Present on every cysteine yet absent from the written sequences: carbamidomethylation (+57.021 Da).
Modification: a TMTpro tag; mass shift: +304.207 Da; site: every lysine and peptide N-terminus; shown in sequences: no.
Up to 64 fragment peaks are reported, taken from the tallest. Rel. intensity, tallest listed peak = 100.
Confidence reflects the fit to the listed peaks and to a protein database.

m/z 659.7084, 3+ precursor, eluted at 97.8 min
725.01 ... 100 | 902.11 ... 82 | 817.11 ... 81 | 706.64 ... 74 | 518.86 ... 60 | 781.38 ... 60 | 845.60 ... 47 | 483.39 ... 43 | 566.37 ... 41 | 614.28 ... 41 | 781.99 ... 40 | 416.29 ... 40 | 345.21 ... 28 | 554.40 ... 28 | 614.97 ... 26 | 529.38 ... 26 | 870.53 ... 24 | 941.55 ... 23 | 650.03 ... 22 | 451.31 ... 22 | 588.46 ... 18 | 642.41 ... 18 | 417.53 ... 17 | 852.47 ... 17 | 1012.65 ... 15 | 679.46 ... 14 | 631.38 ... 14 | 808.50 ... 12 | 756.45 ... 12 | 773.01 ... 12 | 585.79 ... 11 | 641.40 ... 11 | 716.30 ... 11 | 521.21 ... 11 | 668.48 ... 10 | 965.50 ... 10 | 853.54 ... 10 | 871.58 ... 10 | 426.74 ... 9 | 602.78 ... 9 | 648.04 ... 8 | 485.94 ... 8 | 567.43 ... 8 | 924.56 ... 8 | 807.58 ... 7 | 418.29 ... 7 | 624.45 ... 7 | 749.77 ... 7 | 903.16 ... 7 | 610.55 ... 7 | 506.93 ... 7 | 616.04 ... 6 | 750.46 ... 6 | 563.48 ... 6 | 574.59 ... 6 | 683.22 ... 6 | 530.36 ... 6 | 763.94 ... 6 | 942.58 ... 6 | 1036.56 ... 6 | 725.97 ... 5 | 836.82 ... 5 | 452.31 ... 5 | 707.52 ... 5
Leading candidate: N(+0.98)TMSLLAANNLLAGLR
Certainty: 0.95
Modifications: deamidation on N1; Precursor error: -0.8 ppm; Bonds covered: 12 of 15; Measured neutral mass: 1976.103 Da; Stretches of unproven order: N1-T2, M3-L5
Ion assignments:
ion	m/z
y_3	345.21
y_4	416.29
y_5	529.38
y_6	642.41
y_7	756.45
y_8	870.53
y_9	941.55
y_10	1012.65
y_10^2+	506.93
y_11^2+	563.48
b_2	521.21
b_5	852.47
b_6	965.50
b_6^2+	483.39
b_7	1036.56
b_8^2+	554.40
b_10^2+	668.48
b_11^2+	725.01
b_12^2+	781.38
b_13^2+	817.11
b_14^2+	845.60
b_15^2+	902.11
y_9-NH3	924.56
y_5 isotope	530.36
b_5 isotope	853.54
y_8 isotope	871.58
y_9 isotope	942.58

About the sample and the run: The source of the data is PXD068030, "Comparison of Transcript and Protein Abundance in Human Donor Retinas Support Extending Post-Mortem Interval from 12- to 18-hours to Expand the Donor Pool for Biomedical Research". The sample was prepared from Homo sapiens. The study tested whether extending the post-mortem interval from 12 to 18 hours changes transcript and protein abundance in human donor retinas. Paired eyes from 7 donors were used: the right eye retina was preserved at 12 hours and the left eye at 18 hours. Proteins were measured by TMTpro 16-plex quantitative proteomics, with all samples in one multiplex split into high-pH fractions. Conditions of this sample: material: retina (macular punch inferior to fovea); mixed in multiplex: post-mortem interval 12 h and 18 h, 7 donors; fraction: high pH fraction 32% acetonitrile. enzyme=trypsin. Precursors were fragmented using CID; instrument: Orbitrap Eclipse. Fragment masses are of low resolution, good to about 0.5 m/z.